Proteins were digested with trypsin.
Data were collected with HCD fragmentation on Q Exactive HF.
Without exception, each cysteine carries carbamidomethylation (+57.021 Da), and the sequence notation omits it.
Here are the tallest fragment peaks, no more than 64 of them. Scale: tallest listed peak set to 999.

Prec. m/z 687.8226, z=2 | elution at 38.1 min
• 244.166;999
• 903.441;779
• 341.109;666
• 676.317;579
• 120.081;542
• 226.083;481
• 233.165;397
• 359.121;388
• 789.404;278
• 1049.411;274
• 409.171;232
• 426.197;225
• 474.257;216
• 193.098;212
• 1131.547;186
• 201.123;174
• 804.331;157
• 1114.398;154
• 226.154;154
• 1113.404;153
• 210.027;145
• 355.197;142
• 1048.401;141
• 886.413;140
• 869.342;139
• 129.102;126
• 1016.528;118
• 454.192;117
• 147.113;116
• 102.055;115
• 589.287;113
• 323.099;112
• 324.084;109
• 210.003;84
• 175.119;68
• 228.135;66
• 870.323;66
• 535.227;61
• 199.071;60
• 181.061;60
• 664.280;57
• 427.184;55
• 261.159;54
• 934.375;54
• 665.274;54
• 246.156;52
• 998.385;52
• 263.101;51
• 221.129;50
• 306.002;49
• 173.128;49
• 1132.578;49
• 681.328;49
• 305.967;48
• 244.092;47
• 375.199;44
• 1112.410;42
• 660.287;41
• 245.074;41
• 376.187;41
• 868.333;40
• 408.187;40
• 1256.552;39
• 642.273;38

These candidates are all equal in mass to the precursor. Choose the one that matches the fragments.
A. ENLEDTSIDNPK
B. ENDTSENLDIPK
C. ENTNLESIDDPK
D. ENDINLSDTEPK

D, which is ENDINLSDTEPK.

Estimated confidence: 0.99
Fragment annotation: 102.055 [a1] | 129.102 [y1-H2O] | 147.113 [y1] | 173.128 [internal LS-CO] | 201.123 [internal LS] | 226.083 [b2-H2O] | 226.154 [y2-H2O] | 228.135 [internal IN] | 244.092 [b2] | 244.166 [y2] | 341.109 [b3-H2O] | 355.197 [y3-H2O] | 359.121 [b3] | 454.192 [b4-H2O] | 474.257 [y4] | 589.287 [y5] | 676.317 [y6] | 681.328 [b6-H2O] | 789.404 [y7] | 886.413 [y8-NH3] | 903.441 [y8] | 1016.528 [y9] | 1131.547 [y10]
Looks chimeric with: LFDEGM(ox)ECEAR, charge 2, m/z 686.78; its peaks: 175.119 [y1] | 246.156 [y2] | 261.159 [b2] | 375.199 [y3] | 376.187 [b3] | 535.227 [y4] | 868.333 [y7]